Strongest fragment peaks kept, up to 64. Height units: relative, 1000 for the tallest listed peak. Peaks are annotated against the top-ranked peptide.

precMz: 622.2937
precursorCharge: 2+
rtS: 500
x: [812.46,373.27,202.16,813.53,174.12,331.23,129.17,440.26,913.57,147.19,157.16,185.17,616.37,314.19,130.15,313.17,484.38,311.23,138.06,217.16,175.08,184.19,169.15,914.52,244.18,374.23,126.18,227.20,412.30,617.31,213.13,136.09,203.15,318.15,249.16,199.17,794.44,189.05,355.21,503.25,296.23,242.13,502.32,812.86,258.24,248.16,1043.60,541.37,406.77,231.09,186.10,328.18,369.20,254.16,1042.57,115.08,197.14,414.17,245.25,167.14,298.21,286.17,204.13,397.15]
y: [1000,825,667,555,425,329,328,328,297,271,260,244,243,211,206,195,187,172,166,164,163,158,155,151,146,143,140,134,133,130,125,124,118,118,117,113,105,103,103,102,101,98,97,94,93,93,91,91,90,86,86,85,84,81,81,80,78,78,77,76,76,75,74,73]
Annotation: {"147.19": "y1", "373.27": "y3", "502.32": "y4", "616.37": "y5", "812.46": "y7", "406.77": "y7²⁺", "217.16": "b2", "318.15": "b3", "129.17": "y1-H2O", "258.24": "y2-H2O", "794.44": "y7-H2O", "199.17": "b2-H2O", "414.17": "b4-H2O", "374.23": "y3 iso1", "617.31": "y5 iso1"}
Proposed peptides: {"SETNPVNEPEK": "98%"}
Calculated monoisotopic mass: 1242.5728 Da
Mass error: +0.0 ppm
Matched intensity: 32%
Bond coverage: 7 of 10
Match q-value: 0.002
Protein: Titin (LOC724192, A0A7M7FXL2)
Species: Apis mellifera
Neutral mass: 1242.573 Da
Termini: one end was not made by the enzyme
Stretches of unproven order: S1-E2, P5-V6, P9-E10

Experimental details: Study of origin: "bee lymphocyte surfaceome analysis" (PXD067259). Species: Apis mellifera. Conditions of this sample: material: hemocytes; extract: cell-surface tryptic shaving peptides. Peptides were generated by digestion with trypsin. The instrument was Orbitrap Exploris 240, and the fragmentation method was HCD. Fragment m/z values are accurate only to about 0.5.